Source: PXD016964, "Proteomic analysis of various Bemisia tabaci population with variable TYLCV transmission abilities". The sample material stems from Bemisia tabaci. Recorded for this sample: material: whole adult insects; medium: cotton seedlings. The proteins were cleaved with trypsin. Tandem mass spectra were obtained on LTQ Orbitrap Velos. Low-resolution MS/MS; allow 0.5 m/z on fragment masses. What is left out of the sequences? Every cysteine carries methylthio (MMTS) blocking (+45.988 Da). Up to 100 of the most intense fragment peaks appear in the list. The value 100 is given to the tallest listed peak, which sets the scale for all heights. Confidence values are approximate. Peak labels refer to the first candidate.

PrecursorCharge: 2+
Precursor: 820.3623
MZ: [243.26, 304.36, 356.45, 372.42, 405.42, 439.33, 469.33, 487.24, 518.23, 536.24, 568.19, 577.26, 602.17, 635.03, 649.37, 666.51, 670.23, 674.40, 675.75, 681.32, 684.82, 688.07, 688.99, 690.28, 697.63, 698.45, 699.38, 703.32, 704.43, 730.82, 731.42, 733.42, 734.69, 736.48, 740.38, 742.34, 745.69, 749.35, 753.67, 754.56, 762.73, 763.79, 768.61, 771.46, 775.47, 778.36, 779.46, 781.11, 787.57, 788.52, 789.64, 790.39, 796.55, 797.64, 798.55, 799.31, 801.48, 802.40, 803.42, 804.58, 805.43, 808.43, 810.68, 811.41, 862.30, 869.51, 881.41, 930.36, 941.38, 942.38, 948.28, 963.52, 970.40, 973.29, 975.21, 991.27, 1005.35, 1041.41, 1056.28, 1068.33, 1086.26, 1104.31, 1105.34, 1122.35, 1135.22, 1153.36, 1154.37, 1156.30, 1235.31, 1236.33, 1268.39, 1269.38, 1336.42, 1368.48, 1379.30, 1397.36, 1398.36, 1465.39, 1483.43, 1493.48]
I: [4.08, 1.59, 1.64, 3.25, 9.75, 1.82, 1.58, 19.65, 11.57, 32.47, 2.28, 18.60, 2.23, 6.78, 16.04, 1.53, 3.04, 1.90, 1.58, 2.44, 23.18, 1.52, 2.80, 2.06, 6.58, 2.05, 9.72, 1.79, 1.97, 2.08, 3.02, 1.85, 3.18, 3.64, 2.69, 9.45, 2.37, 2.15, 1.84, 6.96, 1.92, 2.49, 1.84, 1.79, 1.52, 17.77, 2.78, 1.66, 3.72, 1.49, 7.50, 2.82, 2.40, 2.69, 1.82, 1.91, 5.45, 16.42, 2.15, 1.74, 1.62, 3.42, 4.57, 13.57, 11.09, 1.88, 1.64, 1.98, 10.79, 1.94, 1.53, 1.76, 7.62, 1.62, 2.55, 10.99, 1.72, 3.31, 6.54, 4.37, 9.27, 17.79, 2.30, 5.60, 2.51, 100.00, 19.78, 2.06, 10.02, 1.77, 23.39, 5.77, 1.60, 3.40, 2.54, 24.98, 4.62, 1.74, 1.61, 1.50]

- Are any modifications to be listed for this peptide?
  No, there is none to report.

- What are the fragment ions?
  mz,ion
405.42,y3 +TER
518.23,y4 +L
649.37,y5 +M
778.36,y6 +E
941.38,y7 +Y
1056.28,y8 +D
1153.36,y9 +P
577.26,y9^2
1268.39,y10 +D
1397.36,y11 +E
763.79,y12^2 +E
243.26,b2 +LE
487.24,b4 +ED
862.30,b7 +PDY
991.27,b8 +E
1122.35,b9 +M
1235.31,b10 +L
681.32,b6-H2O
1104.31,b9-H2O
699.38,b6 or y11^2
811.41,precursor-H2O^2
779.46,y6 M+1
942.38,y7 M+1
1105.34,b9-H2O M+1
1154.37,y9 M+1
1236.33,b10 M+1
1269.38,y10 M+1
1398.36,y11 M+1

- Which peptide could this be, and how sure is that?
  LEEDPDYEMLTER 99%

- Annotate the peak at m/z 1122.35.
  The peak at m/z 1122.35 is the ion b9, which here means the first 9 residues (LEEDPDYEM), charge 1+.